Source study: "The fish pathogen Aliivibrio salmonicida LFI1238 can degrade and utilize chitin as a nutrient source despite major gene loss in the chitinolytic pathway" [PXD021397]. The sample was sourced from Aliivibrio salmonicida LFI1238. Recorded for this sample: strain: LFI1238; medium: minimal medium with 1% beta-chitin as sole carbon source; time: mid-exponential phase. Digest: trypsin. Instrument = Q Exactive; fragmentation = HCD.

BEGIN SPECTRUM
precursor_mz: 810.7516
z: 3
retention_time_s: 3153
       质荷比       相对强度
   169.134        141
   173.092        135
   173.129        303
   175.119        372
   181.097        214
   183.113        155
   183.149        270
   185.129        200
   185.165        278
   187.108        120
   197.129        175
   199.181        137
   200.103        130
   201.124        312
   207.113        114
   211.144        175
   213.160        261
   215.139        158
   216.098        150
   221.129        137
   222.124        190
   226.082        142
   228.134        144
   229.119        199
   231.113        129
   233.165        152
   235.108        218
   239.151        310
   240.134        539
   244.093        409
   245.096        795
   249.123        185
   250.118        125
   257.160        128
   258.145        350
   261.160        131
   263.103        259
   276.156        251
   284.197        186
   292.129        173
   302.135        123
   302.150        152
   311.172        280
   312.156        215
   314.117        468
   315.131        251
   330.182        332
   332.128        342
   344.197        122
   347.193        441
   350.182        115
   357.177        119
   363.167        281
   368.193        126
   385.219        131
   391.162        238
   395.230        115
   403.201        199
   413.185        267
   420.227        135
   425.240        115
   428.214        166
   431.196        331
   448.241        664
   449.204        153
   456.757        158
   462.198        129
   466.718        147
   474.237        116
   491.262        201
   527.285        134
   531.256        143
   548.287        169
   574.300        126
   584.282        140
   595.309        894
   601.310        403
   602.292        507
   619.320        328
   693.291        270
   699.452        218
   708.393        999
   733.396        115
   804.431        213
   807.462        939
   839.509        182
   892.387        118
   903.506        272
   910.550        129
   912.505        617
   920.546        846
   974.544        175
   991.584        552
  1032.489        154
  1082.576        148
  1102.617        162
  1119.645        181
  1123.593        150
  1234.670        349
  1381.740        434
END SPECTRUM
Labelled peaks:
708.393 y6
807.462 y7
595.309 y5
920.546 y8
245.096 int. PM(+15.99)
448.241 y4
991.584 y9
240.134 b2-NH3
602.292 b5-NH3
314.117 int. PM(+15.99)S-H2O
347.193 y3
1381.740 y12
244.093 int. DQ
601.310 b5-H2O
258.145 y2-H2O
1234.670 y11
332.128 int. PM(+15.99)S
431.196 int. PM(+15.99)SV
619.320 b5
239.151 b2-H2O
363.167 int. QYA
185.165 int. LV-CO
693.291 int. PM(+15.99)SVFD
213.160 int. LV
263.103 int. FD
276.156 y2
315.131 int. DQA
391.162 int. FDQ
235.108 int. YA
491.262 int. KQYA
185.129 int. AL
284.197 int. ALV
249.123 int. FT
1119.645 y10
292.129 int. QY
548.287 b4
428.214 int. DQAL
1102.617 y10-NH3
1032.489 b9-NH3
449.204 int. SVFD
233.165 int. IF-CO
216.098 int. DQ-CO
466.718 b8-H2O²⁺
531.256 b4-NH3
221.129 int. FT-CO
173.092 int. TA
420.227 int. KQY
261.160 int. IF
385.219 b3
200.103 int. QA
231.113 int. FT-H2O
462.198 int. FDQA
257.160 b2
368.193 b3-NH3
302.135 int. TAE
187.108 int. SV
395.230 y7-H2O²⁺
207.113 int. YA-CO
Suggested sequence: QKQYAPM(+15.99)SVFDQALVIFTAEK
Confidence in the match: firm
Chemical formula: C111H172N26O33S; Precursor error: +1.2 ppm; Backbone bonds with an ion: 15 of 20; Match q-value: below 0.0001; Neutral mass: 2429.233 Da